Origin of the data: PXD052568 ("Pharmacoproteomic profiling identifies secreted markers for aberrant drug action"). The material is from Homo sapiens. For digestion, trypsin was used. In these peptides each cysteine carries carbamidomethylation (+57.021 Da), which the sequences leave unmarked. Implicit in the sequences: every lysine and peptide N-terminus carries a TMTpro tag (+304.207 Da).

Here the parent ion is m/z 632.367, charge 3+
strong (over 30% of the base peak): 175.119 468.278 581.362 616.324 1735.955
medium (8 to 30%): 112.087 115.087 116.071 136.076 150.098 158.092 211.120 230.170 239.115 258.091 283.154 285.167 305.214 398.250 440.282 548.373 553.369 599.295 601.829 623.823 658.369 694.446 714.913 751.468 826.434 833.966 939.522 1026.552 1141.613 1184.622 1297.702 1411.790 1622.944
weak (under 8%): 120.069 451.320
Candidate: YLLGTSLARPCIAR
Estimated probability: 0.90
Runners-up: none found
PTMs: only the fixed ones | Chemical formula: C78[13C]7H144N22[15N]2O22S | Share of listed intensity explained: 63% | Cleavages seen: 6 of 13 | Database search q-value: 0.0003 | Protein match: Argininosuccinate synthase (ASS1, P00966) | Position in protein: 87-100
Matched peaks:
175.119: y1
616.324: y5
581.362: b2
468.278: b1
136.076: imm(Y)
1184.622: y11-NH3
826.434: y7-NH3
258.091: internal PC
694.446: b3
112.087: imm(R-NH3)
158.092: y1-NH3
751.468: b4
305.214: whole tag
1297.702: y12-NH3
939.522: y8-NH3
599.295: y5-NH3
1026.552: y9-NH3
553.369: a2
440.282: a1